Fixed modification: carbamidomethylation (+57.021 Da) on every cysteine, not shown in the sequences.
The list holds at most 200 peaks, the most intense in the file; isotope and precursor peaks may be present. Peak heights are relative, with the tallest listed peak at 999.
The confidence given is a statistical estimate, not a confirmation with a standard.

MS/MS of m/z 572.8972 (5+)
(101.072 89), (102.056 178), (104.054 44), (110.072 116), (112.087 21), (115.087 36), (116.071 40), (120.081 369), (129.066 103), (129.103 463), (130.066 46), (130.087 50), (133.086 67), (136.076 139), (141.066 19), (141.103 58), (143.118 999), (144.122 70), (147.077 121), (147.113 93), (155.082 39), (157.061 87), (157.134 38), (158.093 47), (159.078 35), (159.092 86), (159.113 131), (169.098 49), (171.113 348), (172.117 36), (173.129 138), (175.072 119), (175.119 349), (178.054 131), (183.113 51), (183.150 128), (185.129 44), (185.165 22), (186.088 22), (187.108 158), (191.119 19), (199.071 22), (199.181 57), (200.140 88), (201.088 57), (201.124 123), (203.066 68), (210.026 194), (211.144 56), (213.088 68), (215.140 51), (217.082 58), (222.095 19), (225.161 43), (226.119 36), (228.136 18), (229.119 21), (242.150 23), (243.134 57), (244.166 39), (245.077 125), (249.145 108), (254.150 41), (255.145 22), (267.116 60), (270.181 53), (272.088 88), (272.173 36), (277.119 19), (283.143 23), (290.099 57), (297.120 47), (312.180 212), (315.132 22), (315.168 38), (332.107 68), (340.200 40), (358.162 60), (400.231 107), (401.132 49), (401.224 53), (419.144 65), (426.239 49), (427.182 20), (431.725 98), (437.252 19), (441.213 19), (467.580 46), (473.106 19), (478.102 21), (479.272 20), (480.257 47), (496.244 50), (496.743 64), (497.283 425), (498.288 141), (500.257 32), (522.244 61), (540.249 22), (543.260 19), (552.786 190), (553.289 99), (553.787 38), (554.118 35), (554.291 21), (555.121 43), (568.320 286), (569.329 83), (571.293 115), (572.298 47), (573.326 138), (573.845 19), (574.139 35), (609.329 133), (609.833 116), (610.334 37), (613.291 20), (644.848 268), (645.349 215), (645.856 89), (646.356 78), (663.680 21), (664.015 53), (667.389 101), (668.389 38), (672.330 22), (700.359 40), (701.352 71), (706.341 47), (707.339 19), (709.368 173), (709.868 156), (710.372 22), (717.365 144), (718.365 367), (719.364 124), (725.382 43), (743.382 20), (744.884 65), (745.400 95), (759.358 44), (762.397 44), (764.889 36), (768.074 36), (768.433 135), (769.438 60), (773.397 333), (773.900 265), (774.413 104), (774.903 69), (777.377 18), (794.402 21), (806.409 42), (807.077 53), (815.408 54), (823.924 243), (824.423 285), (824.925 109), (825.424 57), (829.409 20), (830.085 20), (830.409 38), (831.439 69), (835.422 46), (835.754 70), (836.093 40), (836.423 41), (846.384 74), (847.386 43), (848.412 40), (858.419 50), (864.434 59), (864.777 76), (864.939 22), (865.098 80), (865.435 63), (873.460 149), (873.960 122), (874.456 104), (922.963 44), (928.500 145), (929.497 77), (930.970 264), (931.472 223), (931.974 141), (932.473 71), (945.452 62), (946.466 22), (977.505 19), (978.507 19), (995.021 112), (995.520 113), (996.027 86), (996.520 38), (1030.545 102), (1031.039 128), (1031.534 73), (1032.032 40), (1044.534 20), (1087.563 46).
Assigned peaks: y1 = 175.119; y2 = 312.180; y5 = 706.341; y6++ = 431.725; y7++ = 496.244; y8++ = 552.786; y9++ = 609.329; y10++ = 644.848; y11++ = 709.368; y12++ = 744.884; y13++ = 773.397; y14++ = 823.924; y15++ = 873.460; y16++ = 930.970; y17++ = 995.021; y17+++ = 663.680; y18++ = 1030.545; y20+++ = 768.074; y21+++ = 806.409; y22+++ = 835.422; y23+++ = 864.434; b2 = 171.113; b3 = 270.181; y1-NH3 = 158.093; y11-H2O++ = 700.359; y13-NH3++ = 764.889; y14-NH3++ = 815.408; b5-H2O = 426.239; a2 = 143.118; int. SSD-H2O = 272.088; int. SSD = 290.099; int. AKD = 315.168; int. SDE = 332.107; int. DEL = 358.162; int. SSDE = 419.144; imm(Q) = 101.072; imm(E) = 102.056; imm(H) = 110.072; imm(R-NH3) = 112.087; a2 isotope = 144.122; b2 isotope = 172.117; y8++ isotope = 553.289; y8++ 2nd isotope = 553.787; y8++ 3rd isotope = 554.291; y9++ isotope = 609.833; y9++ 2nd isotope = 610.334; y10++ isotope = 645.349; y10++ 2nd isotope = 645.856; y10++ 3rd isotope = 646.356; y5 isotope = 707.339; y11++ isotope = 709.868; y11++ 2nd isotope = 710.372; y13++ isotope = 773.900; y14++ isotope = 824.423; y14++ 2nd isotope = 824.925; y14++ 3rd isotope = 825.424; y22+++ isotope = 835.754; y22+++ 2nd isotope = 836.093; y22+++ 3rd isotope = 836.423; y15++ isotope = 873.960; y15++ 2nd isotope = 874.456; y16++ isotope = 931.472; y16++ 2nd isotope = 931.974; y16++ 3rd isotope = 932.473; y17++ isotope = 995.520; y17++ 2nd isotope = 996.027; y17++ 3rd isotope = 996.520; y18++ isotope = 1031.039; y18++ 2nd isotope = 1031.534; y18++ 3rd isotope = 1032.032
Putative IDs:
* GLVSSDELAKDVTGAEALLERHQEHR (prob. 0.99)
Modifications: none
Elemental formula: C120H198N38O43
Monoisotopic mass: 2859.4475 Da
Organism: Homo sapiens
Observed mass: 2859.450 Da
Order taken from the database: G1-L2, E7-L8, H22-E24

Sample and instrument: Derived from Homo sapiens. Recorded for this sample: material: peripheral blood mononuclear cells; treatment: untreated control; extract: nuclear proteins; method: Q Exactive LC-MS/MS. The protein sample was treated with trypsin for digestion. Ions fragmented via HCD.